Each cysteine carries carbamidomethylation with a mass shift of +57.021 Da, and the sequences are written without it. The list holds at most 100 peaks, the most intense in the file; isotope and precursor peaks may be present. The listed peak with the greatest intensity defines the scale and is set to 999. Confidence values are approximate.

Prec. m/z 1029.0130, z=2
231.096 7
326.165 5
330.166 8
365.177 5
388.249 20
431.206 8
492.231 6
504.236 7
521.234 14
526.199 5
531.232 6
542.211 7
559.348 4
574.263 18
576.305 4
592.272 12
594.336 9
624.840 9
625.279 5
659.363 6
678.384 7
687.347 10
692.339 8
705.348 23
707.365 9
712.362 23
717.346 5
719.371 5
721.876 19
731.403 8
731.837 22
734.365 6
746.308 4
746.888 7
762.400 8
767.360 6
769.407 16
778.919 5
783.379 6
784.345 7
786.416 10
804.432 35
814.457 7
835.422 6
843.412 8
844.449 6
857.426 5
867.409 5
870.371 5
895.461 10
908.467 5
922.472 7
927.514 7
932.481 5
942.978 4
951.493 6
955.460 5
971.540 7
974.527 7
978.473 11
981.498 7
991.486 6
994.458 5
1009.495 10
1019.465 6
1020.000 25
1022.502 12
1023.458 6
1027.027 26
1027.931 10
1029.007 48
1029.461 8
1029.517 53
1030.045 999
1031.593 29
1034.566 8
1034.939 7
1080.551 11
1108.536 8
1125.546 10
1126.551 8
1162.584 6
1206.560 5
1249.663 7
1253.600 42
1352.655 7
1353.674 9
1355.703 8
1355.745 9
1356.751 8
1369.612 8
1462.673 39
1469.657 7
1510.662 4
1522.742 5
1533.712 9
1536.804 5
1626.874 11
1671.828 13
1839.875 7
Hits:
1) TAGYQALVQFTDAETATAAK (prob. 0.90)
Modified residues: none
Monoisotopic mass: 2056.0113 Da
Mass error: +0.1 ppm
Matched intensity: 18%
Bond coverage: 9 of 19
Measured neutral mass: 2056.011 Da
Order taken from the database: T1-A2, G3-Q5, T11-D12, A13-A18, A19-K20
Assignments:
762.400	y8
978.473	y10
1125.546	y11
1253.600	y12
1352.655	y13
1536.804	y15
942.978	y18^2
521.234	b5
592.272	b6
705.348	b7
804.432	b8
932.481	b9
1839.875	b18
574.263	b6-H2O
687.347	b7-H2O
786.416	b8-H2O
1162.584	b11-H2O
1020.000	precursor-H2O^2
1029.007	precursor^2
1029.517	precursor^2 iso1
1126.551	y11 iso1

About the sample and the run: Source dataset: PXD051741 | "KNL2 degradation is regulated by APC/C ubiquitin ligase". The material is from Arabidopsis thaliana. The digestion used trypsin. The experiment used maXis as its mass spectrometer.